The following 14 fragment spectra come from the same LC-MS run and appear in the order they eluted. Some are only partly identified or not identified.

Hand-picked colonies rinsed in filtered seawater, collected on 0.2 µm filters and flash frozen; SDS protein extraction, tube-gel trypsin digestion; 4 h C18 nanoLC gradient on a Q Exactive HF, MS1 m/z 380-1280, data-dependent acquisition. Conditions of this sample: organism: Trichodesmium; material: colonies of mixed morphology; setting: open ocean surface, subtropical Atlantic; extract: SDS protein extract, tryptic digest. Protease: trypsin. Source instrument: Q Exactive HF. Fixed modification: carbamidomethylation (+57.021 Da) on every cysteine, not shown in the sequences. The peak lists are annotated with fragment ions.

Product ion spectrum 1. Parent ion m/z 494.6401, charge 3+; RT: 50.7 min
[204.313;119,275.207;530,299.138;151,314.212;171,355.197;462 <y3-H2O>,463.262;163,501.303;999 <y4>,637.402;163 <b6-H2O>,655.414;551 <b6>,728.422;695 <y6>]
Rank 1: ATQKLIVNLKPEK
Assignment confidence: high
Other possibilities: nothing close

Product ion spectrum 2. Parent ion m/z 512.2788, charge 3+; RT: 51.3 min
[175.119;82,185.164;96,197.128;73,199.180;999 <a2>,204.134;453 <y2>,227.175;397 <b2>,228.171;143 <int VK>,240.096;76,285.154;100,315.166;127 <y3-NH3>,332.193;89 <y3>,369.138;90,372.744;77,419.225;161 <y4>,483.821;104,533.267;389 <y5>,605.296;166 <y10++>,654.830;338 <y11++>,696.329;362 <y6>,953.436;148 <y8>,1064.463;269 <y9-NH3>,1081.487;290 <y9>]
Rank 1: LLVKQEQYNSQGK
Assignment confidence: very high
Other possibilities: nothing close

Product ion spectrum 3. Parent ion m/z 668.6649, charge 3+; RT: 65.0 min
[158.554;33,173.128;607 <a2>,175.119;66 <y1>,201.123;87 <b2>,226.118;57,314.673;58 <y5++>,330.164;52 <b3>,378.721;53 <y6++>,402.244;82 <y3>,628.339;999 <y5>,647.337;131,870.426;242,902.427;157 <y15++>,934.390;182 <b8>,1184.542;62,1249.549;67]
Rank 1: SIEM[+15.9949]GREDLSNKPENIR
Assignment confidence: high
Other possibilities: nothing close

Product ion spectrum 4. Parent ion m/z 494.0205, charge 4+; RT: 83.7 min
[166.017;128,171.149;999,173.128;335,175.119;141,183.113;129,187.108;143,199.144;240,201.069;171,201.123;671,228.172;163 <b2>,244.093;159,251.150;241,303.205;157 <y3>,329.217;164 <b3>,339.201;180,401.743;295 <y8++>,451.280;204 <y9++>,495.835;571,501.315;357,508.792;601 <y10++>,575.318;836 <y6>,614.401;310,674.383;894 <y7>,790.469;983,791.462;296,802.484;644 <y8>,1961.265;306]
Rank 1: VKTVEGDDIDVKVSNAGVK
Assignment confidence: high
Other possibilities: nothing close

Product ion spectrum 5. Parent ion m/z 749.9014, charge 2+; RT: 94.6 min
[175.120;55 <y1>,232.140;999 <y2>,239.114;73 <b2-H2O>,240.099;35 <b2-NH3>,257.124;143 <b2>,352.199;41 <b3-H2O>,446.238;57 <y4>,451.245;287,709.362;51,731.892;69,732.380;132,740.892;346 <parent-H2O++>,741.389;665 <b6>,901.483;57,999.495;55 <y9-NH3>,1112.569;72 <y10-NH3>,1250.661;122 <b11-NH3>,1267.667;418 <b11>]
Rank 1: QQIIEEGVRVDGR
Assignment confidence: high
Other possibilities: nothing close

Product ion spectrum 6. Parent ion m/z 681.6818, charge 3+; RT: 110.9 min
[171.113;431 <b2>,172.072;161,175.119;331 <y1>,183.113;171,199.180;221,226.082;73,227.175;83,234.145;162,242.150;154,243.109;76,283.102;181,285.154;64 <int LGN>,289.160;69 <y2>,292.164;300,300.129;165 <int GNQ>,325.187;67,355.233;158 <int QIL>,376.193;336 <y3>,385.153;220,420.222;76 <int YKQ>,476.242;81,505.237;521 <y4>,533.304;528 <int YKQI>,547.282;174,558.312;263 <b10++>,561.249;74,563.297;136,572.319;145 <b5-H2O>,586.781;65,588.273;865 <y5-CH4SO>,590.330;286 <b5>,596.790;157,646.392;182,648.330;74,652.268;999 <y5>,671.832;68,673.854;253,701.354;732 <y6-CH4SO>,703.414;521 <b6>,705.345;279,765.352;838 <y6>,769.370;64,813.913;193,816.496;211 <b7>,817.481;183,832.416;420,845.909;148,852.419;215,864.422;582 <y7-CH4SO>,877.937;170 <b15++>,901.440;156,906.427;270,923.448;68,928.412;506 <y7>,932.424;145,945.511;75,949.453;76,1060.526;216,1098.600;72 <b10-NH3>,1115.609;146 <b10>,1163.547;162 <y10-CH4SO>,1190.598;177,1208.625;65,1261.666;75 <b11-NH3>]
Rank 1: AVYKQILGNQYIM[+15.9949]ESNR
Assignment confidence: very high
Other possibilities: nothing close

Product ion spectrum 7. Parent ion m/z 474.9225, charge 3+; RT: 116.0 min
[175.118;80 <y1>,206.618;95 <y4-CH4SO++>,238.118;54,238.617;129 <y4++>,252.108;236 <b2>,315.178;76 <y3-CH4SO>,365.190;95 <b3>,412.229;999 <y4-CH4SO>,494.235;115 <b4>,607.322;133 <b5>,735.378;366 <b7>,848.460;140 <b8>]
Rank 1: HNIEIAGLVPGM[+15.9949]R
Assignment confidence: very high
Other possibilities: nothing close

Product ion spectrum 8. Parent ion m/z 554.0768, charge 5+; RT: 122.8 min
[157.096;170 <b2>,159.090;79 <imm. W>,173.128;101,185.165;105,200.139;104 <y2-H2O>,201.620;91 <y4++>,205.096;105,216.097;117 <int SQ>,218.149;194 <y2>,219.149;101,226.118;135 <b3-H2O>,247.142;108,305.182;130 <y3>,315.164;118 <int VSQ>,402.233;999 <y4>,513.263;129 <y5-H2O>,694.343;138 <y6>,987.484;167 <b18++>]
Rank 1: GVSQSLGHHIANDTVRDWVYEPSAK
Assignment confidence: high
Other possibilities: nothing close

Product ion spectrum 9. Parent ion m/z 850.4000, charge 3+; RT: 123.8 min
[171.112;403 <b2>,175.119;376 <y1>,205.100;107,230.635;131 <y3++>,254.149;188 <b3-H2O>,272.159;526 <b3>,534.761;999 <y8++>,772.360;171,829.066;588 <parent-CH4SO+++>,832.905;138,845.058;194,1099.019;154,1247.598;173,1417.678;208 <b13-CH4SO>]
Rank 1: GITMGFVDLM[+15.9949]REDHVEQDRER
Assignment confidence: moderate
Other possibilities: GITM[+15.9949]GFVDLMREDHVEQDRER - very low
These differ only in where the modification sits.

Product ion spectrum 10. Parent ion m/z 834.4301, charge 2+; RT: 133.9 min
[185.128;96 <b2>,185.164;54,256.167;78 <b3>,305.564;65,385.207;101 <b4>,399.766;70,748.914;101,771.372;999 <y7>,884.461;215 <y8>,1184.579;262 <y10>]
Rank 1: AIAEVNWIPAQGENR
Assignment confidence: high
Other possibilities: nothing close

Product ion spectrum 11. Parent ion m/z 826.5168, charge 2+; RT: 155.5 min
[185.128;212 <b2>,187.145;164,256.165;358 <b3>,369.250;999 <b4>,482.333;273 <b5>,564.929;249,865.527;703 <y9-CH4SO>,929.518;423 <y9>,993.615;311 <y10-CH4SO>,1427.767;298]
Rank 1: ALAILIKPAGM[+15.9949]GLLVR
Assignment confidence: high
Other possibilities: nothing close

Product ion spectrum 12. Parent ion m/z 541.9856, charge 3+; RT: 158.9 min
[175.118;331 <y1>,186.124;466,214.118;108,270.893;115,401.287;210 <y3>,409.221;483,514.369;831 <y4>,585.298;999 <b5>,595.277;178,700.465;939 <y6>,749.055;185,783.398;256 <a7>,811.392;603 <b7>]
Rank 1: ALREDPELSVILLR
Assignment confidence: high
Other possibilities: nothing close

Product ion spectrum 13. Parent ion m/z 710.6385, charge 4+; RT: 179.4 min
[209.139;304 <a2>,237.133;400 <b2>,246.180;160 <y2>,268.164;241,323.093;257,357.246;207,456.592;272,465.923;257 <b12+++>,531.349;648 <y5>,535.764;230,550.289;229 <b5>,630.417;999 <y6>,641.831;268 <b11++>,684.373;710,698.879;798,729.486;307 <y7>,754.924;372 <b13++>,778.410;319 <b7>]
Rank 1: HVEIALDHRPNIIIDDGSDVVATLVK
Assignment confidence: high
Other possibilities: nothing close

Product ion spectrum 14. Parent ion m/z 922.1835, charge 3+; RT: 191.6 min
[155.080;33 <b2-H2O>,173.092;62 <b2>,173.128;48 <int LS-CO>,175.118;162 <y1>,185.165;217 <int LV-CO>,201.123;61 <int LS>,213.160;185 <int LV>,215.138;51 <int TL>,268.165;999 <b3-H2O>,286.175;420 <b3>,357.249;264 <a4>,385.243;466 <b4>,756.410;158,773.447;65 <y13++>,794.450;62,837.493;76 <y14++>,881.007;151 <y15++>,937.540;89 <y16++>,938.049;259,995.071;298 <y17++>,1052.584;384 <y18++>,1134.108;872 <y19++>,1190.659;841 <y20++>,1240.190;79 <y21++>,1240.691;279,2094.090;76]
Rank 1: ATLVIYDDLSKQAQAYRQVSLLLR
Assignment confidence: high
Other possibilities: nothing close